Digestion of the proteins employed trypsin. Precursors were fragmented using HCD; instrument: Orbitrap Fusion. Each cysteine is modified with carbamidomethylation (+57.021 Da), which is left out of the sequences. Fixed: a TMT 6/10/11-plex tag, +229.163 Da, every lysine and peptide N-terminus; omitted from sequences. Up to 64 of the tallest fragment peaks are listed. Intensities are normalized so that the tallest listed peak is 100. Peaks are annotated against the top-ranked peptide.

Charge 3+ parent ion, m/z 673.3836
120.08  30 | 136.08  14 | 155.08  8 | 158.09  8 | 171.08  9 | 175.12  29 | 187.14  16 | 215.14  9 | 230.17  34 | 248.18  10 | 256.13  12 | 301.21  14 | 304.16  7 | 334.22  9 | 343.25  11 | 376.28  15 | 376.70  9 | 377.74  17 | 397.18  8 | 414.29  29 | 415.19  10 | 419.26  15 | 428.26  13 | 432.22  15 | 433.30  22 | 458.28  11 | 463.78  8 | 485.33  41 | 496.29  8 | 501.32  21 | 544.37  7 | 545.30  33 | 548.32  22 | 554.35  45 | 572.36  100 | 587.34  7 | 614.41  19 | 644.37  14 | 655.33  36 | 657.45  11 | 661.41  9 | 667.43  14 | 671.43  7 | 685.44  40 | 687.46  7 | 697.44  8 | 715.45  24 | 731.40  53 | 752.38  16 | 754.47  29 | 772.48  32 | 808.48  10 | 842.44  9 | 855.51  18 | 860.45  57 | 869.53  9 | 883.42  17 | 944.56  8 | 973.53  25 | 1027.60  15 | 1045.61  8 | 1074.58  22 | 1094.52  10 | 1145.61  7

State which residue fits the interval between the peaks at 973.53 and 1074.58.
Peak-to-peak difference 101.05; matches threonine (T), residue mass 101.05.

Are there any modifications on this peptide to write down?
No.

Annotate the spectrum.
- y1, 175.12
- y2, 304.16
- y3, 432.22
- y4, 545.30
- y5, 644.37
- y6, 731.40
- y7, 860.45
- y8, 973.53
- y9, 1074.58
- y10, 1145.61
- b1, 301.21
- b2, 414.29
- b3, 485.33
- b4, 572.36
- b5, 685.44
- b6, 772.48
- b8, 944.56
- b9, 1045.61
- y1-NH3, 158.09
- y3-NH3, 415.19
- y7-H2O, 842.44
- b4-H2O, 554.35
- b5-H2O, 667.43
- b6-H2O, 754.47
- b7-H2O, 855.51
- b9-H2O, 1027.60
- a4, 544.37
- a5, 657.45
- internal TL-CO, 187.14
- internal TL, 215.14
- intact tag, 230.17

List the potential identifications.
ALASLSTATLESVIQER
Assignment confidence: near certain, 99%
Likely co-fragmented peptide: FYDPMAGTVFLDGK (3+, m/z 673.69): y1 376.28, y2 433.30, y3 548.32, b3 655.33, y4 661.41, b4 752.38, y5 808.48, b5 883.42